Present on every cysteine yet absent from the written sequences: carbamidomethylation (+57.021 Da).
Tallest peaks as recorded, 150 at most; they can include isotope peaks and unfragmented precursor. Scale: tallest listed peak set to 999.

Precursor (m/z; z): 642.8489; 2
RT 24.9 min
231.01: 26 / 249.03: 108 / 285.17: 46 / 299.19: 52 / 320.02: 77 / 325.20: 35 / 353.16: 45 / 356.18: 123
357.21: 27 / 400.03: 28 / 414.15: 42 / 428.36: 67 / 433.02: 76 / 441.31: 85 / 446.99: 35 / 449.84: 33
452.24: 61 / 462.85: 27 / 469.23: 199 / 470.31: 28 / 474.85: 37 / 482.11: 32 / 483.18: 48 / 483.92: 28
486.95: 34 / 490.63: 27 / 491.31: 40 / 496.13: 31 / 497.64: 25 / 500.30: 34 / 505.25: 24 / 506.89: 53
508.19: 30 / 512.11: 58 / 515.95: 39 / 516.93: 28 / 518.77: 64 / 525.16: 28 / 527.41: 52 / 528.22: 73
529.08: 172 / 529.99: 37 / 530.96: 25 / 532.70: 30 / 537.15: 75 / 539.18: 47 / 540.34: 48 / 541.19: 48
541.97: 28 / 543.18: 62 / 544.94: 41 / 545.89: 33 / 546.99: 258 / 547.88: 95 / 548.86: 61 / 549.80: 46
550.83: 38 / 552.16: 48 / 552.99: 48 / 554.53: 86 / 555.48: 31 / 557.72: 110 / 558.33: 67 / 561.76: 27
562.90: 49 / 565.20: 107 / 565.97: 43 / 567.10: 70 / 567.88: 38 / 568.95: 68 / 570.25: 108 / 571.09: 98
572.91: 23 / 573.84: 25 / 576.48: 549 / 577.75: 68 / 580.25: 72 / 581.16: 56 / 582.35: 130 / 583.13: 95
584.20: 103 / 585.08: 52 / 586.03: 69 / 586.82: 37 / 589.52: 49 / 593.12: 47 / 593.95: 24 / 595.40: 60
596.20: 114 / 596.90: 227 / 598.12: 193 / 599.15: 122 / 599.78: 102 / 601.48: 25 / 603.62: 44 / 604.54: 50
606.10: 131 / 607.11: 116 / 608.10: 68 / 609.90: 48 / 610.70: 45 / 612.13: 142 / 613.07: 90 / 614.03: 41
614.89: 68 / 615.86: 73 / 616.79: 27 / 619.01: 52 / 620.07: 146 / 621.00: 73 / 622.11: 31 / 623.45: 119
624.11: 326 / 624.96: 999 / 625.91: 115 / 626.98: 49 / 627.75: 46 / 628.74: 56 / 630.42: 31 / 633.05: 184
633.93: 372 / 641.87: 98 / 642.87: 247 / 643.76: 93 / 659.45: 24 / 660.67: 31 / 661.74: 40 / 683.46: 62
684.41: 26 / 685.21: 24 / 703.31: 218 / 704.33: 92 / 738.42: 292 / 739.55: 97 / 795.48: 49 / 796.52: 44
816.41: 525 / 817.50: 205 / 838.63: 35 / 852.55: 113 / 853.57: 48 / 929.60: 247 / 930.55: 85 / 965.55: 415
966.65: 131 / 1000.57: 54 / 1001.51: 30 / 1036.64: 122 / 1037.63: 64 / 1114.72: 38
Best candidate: VANAIIRGGIADD (99%)
Calculated monoisotopic mass: 1283.6834 Da; Explained intensity: 34%; Taxon: Staphylococcus aureus; Measured neutral mass: 1283.683 Da; Residues the ladder does not order: V1-N3
Peak identities: y2-H2O (231.01), y2 (249.03), b3 (285.17), y3 (320.02), b4 (356.18), b4 13C (357.21), a5 (441.31), b5-NH3 (452.24), b5 (469.23), b5 13C (470.31), b12²⁺ (576.48), b6 (582.35), parent-H2O²⁺ (633.93), y7 (703.31), y7 13C (704.33), b7 (738.42), b7 13C (739.55), b8 (795.48), y8 (816.41), y8 13C (817.50), b9 (852.55), b9 13C (853.57), y9 (929.60), y9 13C (930.55), b10 (965.55), b10 13C (966.65), y10 (1000.57), y10 13C (1001.51), b11 (1036.64), b11 13C (1037.63)

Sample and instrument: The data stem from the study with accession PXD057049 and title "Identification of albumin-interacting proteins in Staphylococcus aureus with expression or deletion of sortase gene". The sample was taken from Staphylococcus aureus. Cleaved with trypsin. Data were collected with CID fragmentation on LTQ Orbitrap Elite. MS2 resolution: low (0.5 m/z tolerance).